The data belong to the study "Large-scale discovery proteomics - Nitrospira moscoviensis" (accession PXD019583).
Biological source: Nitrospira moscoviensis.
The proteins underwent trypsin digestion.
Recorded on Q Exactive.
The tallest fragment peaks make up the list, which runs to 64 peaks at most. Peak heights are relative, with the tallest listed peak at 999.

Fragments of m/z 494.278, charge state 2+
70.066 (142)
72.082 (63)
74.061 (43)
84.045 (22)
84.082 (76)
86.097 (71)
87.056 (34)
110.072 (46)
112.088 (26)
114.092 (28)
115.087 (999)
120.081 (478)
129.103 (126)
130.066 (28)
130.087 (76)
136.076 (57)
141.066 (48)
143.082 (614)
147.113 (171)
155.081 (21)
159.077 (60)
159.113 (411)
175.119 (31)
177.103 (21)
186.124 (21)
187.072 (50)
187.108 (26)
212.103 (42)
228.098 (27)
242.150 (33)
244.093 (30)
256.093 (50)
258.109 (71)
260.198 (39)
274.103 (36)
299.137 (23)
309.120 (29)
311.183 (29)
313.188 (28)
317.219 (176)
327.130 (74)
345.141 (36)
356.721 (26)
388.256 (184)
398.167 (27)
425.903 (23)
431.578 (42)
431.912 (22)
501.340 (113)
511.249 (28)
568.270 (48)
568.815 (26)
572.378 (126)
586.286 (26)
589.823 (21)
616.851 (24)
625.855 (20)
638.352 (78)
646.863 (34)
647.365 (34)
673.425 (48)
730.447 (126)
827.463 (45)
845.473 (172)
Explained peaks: 147.113 [y(1) +K]; 260.198 [y(2) +L]; 317.219 [y(3) +G]; 388.256 [y(4) +A]; 501.340 [y(5) +L]; 572.378 [y(6) +A]; 673.425 [y(7) +T]; 730.447 [y(8) +G]; 845.473 [y(9) +D]; 143.082 [b(2) +AA]; 258.109 [b(3) +D]; 129.103 [y(1)-H2O]; 130.087 [y(1)-NH3]; 356.721 [y(8)-H2O^2]; 827.463 [y(9)-H2O]; 398.167 [b(5)-H2O]; 115.087 [a(2)]; 141.066 [int GT-H2O]; 159.077 [int GT]; 187.072 [int AD]; 242.150 [int LAG]; 244.093 [int ADG]; 256.093 [int DGT-H2O]; 274.103 [int DGT]; 313.188 [int ALAG]; 345.141 [int ADGT]; 74.061 [immonium T]; 84.082 [immonium K-NH3]; 86.097 [immonium L/I]
Sequence: AADGTALAGLK
Conf.: 99%
Competing matches: none
Molecular formula: C42H74N12O15 | Theoretical neutral mass: 986.5397 Da | Protein: Multifunctional fusion protein (rplJL, A0A0K2G9H7) | Residues: 61-71 | Protein's organism: Nitrospira moscoviensis | Stretches of unproven order: none